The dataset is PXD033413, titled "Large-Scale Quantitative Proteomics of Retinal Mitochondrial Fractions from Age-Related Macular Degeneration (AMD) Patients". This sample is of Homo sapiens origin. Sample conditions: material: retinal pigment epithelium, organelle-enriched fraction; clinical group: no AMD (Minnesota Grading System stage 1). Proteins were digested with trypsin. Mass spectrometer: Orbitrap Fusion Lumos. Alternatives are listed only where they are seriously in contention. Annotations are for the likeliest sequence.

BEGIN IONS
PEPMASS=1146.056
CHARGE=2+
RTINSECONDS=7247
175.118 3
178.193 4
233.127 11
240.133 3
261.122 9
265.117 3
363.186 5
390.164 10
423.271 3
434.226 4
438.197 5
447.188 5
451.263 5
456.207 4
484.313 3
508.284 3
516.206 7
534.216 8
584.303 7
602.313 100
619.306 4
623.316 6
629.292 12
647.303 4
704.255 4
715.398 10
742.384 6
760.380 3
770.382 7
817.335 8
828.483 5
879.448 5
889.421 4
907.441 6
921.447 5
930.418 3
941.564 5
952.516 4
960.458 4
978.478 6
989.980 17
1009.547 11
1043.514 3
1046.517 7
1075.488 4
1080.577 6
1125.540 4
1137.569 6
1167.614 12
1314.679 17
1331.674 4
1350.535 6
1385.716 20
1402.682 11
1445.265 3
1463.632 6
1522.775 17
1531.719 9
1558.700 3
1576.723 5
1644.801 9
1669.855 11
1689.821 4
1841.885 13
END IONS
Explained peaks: 233.127 (a2); 240.133 (PAA internal); 261.122 (b2); 363.186 (y3); 390.164 (b3); 434.226 (y4); 447.188 (b4); 456.207 (PAASE internal); 516.206 (b5-H2O); 534.216 (b5); 584.303 (y6-H2O); 602.313 (y6); 619.306 (a6); 629.292 (b6-H2O); 647.303 (b6); 715.398 (y7); 742.384 (b7-H2O); 760.380 (b7); 828.483 (y8); 879.448 (y16++); 889.421 (b8); 941.564 (y9); 960.458 (b9); 1075.488 (b10); 1331.674 (y12); 1350.535 (b12); 1402.682 (y13); 1463.632 (b13); 1531.719 (y14); 1558.700 (b14-H2O); 1576.723 (b14); 1644.801 (y15); 1689.821 (b15)
Call: PYEGSILEADC(cam)DILIPAASEK [99%]
Mods: carbamidomethylation on C11
Formula: C100H159N23O36S
Monoisotopic mass: 2290.1039 Da
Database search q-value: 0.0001
Protein: Glutamate dehydrogenase 1, mitochondrial (GLUD1, P00367)
Organism: Homo sapiens
Measured neutral mass: 2290.097 Da